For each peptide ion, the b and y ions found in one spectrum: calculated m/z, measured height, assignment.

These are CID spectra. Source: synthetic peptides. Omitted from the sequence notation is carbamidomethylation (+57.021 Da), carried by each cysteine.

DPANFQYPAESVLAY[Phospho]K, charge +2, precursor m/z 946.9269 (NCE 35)
284.124 10 b3
390.142 90 y2
398.167 50 b4
461.180 110 y3
529.252 10 y9 2+
545.235 130 b5
574.264 110 y4
673.332 240 y5
748.347 30 y12 2+
760.364 110 y6
805.369 60 y13 2+
836.357 450 b7
840.887 100 y14 2+
889.407 170 y7
933.410 20 b8
960.444 50 y8
1004.447 20 b9
1057.497 999 y9
1133.490 40 b10
1220.522 559 b11
1319.590 40 b12
1348.618 20 y11
1432.674 90 b13
1495.687 140 y12
1503.711 60 b14
1609.730 40 y13
1746.741 50 b15

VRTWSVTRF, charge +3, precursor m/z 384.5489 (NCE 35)
166.086 30 y1
212.121 50 y3 2+
256.177 30 b2
261.655 210 y4 2+
272.156 200 b4 2+
305.171 100 y5 2+
315.672 310 b5 2+
322.187 50 y2
357.224 20 b3
365.206 250 b6 2+
415.730 50 b7 2+
423.235 999 y3
448.735 20 y7 2+
493.780 150 b8 2+
522.303 340 y4
526.785 20 y8 2+
543.304 130 b4
609.336 120 y5
630.336 200 b5
729.404 20 b6

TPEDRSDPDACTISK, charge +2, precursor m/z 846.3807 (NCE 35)
347.229 20 y3
443.177 20 b4
448.277 30 y4
542.731 20 b10 2+
599.278 20 b5
608.307 50 y5
622.746 20 b11 2+
625.296 150 y11 2+
673.270 30 b12 2+
679.344 350 y6
682.809 140 y12 2+
686.310 30 b6
729.812 30 b13 2+
747.330 70 y13 2+
773.328 30 b14 2+
794.371 10 y7
795.857 50 y14 2+
801.337 999 b7
891.424 929 y8
1006.451 10 y9
1013.417 320 b9
1084.454 80 b10
1093.483 30 y10
1244.485 50 b11
1249.584 40 y11
1345.532 40 b12
1458.617 130 b13
1545.649 30 b14

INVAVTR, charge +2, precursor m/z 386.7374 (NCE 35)
175.119 80 y1
228.134 809 b2
273.174 30 y5 2+
276.167 160 y2
327.203 529 b3
330.195 20 y6 2+
375.235 509 y3
398.240 80 b4
446.272 929 y4
497.308 50 b5
545.341 999 y5
598.356 20 b6
659.383 160 y6

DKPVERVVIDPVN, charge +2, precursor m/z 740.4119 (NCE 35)
232.129 10 y2
244.129 20 b2
329.182 340 y3
341.182 10 b3
440.250 40 b4
444.209 240 y4
456.269 70 y8 2+
518.811 30 b9 2+
557.293 270 y5
569.293 40 b5
570.325 30 y10 2+
576.325 170 b10 2+
618.851 60 y11 2+
624.851 80 b11 2+
656.361 30 y6
674.385 999 b12 2+
682.898 180 y12 2+
725.394 40 b6
824.462 70 b7
911.531 40 y8
923.531 230 b8
1036.615 689 b9
1040.573 40 y9
1139.642 20 y10
1151.642 879 b10
1236.695 260 y11

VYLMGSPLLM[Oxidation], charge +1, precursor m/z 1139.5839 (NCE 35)
376.223 10 b3
489.274 999 y4
507.264 10 b4
576.306 100 y5
633.328 170 y6
651.317 40 b6
748.370 20 b7
764.368 220 y7
861.454 210 b8
877.452 380 y8
974.538 679 b9
1040.516 20 y9

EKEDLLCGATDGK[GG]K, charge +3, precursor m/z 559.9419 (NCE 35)
195.129 10 y2 2+
223.640 40 y3 2+
258.145 30 b2
281.153 20 y4 2+
331.677 250 y5 2+
364.695 50 b6 2+
367.196 70 y6 2+
387.187 150 b3
389.251 90 y2
395.706 160 y7 2+
444.710 90 b7 2+
446.272 549 y3
473.221 50 b8 2+
475.722 999 y8 2+
502.214 140 b4
508.740 190 b9 2+
532.264 370 y9 2+
561.299 40 y4
588.806 120 y10 2+
615.298 70 b5
616.777 100 b11 2+
645.288 50 b12 2+
646.319 140 y11 2+
662.347 939 y5
710.840 779 y12 2+
728.383 170 b6
733.384 180 y6
766.357 100 b13 2+
774.888 50 y13 2+
790.405 519 y7
888.413 40 b7
945.435 40 b8
950.436 100 y8
1016.472 40 b9